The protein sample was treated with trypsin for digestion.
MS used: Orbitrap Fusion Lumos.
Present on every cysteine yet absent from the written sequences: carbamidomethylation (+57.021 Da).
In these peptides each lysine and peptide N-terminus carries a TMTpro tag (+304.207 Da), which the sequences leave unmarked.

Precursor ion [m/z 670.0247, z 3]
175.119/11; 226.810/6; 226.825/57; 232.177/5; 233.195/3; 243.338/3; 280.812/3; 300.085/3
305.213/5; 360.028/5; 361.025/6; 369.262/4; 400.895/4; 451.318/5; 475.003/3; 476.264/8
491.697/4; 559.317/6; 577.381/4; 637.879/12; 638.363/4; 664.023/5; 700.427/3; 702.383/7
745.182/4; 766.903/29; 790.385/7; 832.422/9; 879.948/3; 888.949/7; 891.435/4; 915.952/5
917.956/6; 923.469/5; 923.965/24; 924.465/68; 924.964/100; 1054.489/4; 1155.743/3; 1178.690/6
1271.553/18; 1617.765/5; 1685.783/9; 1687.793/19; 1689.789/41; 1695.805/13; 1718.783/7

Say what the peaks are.
175.119 y1+; 476.264 y4+; 790.385 y7+; 891.435 y8+; 1054.489 y9+; 1271.553 y11+; 369.262 b1++; 559.317 b4++; 702.383 b7++; 766.903 b8++; 832.422 b9++; 664.023 p-H2O+++; 305.213 cleaved tag

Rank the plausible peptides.
KGCYTGQEMVAR, 99%

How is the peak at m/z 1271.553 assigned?
The peak at m/z 1271.553 is assigned to y11+, which represents the last 11 residues (GCYTGQEMVAR), charge 1+.

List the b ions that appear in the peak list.
b1, b4, b7, b8 and b9.